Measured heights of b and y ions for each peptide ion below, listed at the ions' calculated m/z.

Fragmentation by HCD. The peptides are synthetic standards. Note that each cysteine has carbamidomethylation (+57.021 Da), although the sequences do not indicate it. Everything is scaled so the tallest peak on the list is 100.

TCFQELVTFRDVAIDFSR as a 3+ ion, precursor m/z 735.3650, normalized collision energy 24
175.119 1 y1
262.086 41 b2
409.154 6 b3
409.219 4 y3
524.246 2 y4
537.213 3 b4
539.786 2 y9++
613.320 5 y10++
637.330 4 y5
641.816 1 b10++
663.844 21 y11++
666.255 3 b5
699.330 3 b11++
708.367 6 y6
713.378 18 y12++
748.864 2 b12++
769.920 18 y13++
779.339 2 b6
784.382 1 b13++
807.436 1 y7
834.441 25 y14++
840.924 1 b14++
878.408 3 b7
898.471 35 y15++
922.463 2 y8
972.005 100 y16++
1052.020 2 y17++

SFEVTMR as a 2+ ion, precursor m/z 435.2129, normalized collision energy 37
175.119 45 y1
235.108 26 b2
306.159 12 y2
364.150 3 b3
407.207 34 y3
506.276 60 y4
635.318 100 y5
782.387 3 y6

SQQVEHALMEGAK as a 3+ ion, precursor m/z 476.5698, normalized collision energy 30
147.113 60 y1
216.098 100 b2
218.150 11 y2
275.171 53 y3
344.156 12 b3
355.167 3 b6++
404.214 26 y4
428.721 85 y8++
493.242 48 y9++
535.254 66 y5
542.776 72 y10++
577.269 4 b10++
606.806 83 y11++
648.339 61 y6
719.376 95 y7
856.435 46 y8
985.477 46 y9
1084.546 4 y10

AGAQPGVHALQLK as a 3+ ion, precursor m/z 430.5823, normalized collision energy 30
129.066 24 b2
147.113 19 y1
200.103 22 b3
260.197 9 y2
328.162 3 b4
355.221 9 y6++
388.255 2 y3
433.266 9 y8++
481.793 100 y9++
501.340 4 y4
572.377 11 y5
581.341 2 y11++
609.851 8 y12++
709.436 15 y6
808.504 2 y7
865.525 5 y8
962.578 28 y9

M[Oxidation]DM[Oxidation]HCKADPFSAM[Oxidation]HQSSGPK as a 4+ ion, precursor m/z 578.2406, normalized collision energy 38
147.113 27 y1
244.166 40 y2
263.070 16 b2
301.187 36 y3
370.688 48 y7++
388.219 33 y4
410.105 12 b3
430.536 21 y12+++
475.186 13 b12+++
475.251 70 y5
511.180 55 b8++
523.240 51 y10++
559.707 13 b9++
596.774 28 y11++
603.310 81 y6
645.301 100 y12++
738.333 20 y14++
740.369 79 y7
1021.354 14 b8
1045.473 22 y10

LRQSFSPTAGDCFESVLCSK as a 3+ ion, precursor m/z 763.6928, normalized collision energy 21
147.113 9 y1
234.145 43 y2
270.192 7 b2
360.195 5 b6++
394.175 90 y3
398.251 4 b3
408.722 10 b7++
459.246 30 b8++
485.239 8 y8++
494.764 35 b9++
507.260 94 y4
523.275 27 b10++
565.254 32 y9++
580.788 34 b11++
606.328 33 y5
622.768 12 y10++
632.352 40 b5
651.279 24 y11++
660.804 46 b12++
686.797 37 y12++
693.360 100 y6
719.383 96 b6
734.338 26 b13++
785.847 69 y14++
798.859 45 b14++
822.403 99 y7
829.363 27 y15++
842.375 22 b15++
891.909 17 b16++
917.484 29 b8
948.451 16 b17++
969.471 63 y8
988.521 36 b9
1028.467 10 b18++
1045.542 15 b10
1129.502 27 y9
1160.569 19 b11
1244.529 17 y10
1301.550 46 y11
1320.600 9 b12
1372.587 11 y12
1473.635 2 y13

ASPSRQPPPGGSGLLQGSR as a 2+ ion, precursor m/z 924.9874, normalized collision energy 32
175.119 21 y1
499.262 32 b5
611.831 22 y13++
627.321 48 b6
645.333 7 b14++
845.953 12 y17++
975.501 7 b10
1125.601 17 y12
1222.654 100 y13
1350.712 14 y14
1402.744 8 b15
1674.856 8 b18

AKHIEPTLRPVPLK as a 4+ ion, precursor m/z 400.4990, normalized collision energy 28
147.113 44 y1
200.139 10 b2
260.197 6 y2
290.166 32 b5++
337.198 23 b3
338.692 3 b6++
340.890 31 y9+++
349.542 3 b9+++
357.250 25 y3
381.893 3 b10+++
411.782 10 y7++
414.915 14 b11+++
450.282 13 b4
462.305 20 y8++
467.286 14 y12+++
509.984 8 y13+++
510.832 100 y9++
553.371 2 y5
572.335 3 b10++
575.353 8 y10++
579.325 11 b5
621.870 59 b11++
631.895 3 y11++
822.556 2 y7
923.604 4 y8

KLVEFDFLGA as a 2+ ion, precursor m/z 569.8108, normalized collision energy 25
147.076 73 y2
242.186 1 b2
260.160 13 y3
341.255 7 b3
366.700 1 b6++
407.229 2 y4
440.234 4 b7++
470.297 6 b4
496.776 4 b8++
522.256 2 y5
525.287 4 b9++
617.366 9 b5
669.324 2 y6
732.393 21 b6
798.367 2 y7
879.461 95 b7
992.545 100 b8
1049.567 12 b9

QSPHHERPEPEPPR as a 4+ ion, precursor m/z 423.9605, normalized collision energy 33
175.119 32 y1
185.116 9 y3++
216.098 1 b2
272.172 33 y2
298.164 3 y5++
369.224 100 y3
411.211 1 y7++
415.211 28 y10+++
442.206 10 b11+++
460.897 21 y11+++
489.262 8 y8++
493.248 10 y12+++
498.267 4 y4
522.259 3 y13+++
553.783 23 y9++
587.268 11 b5
595.320 18 y5
622.313 48 y10++
690.842 10 y11++
821.415 6 y7

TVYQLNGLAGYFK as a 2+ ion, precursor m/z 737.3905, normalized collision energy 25
147.113 10 y1
201.123 75 b2
294.181 22 y2
364.187 19 b3
457.245 8 y3
492.245 20 b4
514.266 26 y4
555.801 6 y10++
585.303 24 y5
605.329 14 b5
637.332 83 y11++
686.867 3 y12++
698.387 7 y6
719.372 9 b6
755.409 38 y7
776.394 2 b7
869.452 88 y8
889.478 3 b8
960.515 2 b9
982.536 100 y9
1017.536 1 b10
1110.594 40 y10
1180.600 2 b11
1273.658 74 y11
1327.668 1 b12